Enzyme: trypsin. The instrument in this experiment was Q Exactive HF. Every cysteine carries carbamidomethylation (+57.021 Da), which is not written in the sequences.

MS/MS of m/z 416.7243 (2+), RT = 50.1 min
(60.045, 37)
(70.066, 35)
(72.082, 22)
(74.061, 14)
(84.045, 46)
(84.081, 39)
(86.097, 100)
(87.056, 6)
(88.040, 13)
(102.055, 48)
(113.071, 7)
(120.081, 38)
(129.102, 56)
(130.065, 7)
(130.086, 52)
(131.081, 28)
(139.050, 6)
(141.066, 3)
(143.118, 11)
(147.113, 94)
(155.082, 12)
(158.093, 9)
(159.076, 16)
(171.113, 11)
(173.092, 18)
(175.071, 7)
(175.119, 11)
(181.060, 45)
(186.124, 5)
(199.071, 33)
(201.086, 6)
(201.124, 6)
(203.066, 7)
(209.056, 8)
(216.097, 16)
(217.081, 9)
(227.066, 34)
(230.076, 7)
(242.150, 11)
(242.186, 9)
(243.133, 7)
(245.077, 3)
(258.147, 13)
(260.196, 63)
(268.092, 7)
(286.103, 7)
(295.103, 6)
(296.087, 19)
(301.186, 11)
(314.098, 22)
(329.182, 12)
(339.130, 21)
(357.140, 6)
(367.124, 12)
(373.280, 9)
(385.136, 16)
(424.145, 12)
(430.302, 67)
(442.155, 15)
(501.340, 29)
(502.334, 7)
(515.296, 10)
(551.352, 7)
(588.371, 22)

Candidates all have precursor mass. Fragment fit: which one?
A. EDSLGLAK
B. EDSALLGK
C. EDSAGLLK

Answer: C

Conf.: 0.99
Peaks accounted for: y1 (147.113) | y2 (260.196) | y3 (373.280) | y4 (430.302) | y5 (501.340) | y6 (588.371) | b2 (245.077) | y1-H2O (129.102) | y1-NH3 (130.086) | y2-H2O (242.186) | b2-H2O (227.066) | b3-H2O (314.098) | b4-H2O (385.136) | b5-H2O (442.155) | a1 (102.055) | a2 (217.081) | int. SA-CO (131.081) | int. SA-H2O (141.066) | int. GL-CO (143.118) | int. SA (159.076) | int. GL (171.113) | int. DS-CO (175.071) | int. DS (203.066) | int. SAG (216.097) | int. AGL (242.150) | int. SAGL (329.182) | S immonium (60.045) | E-H2O immonium (84.045) | K-NH3 immonium (84.081) | L/I immonium (86.097) | D immonium (88.040)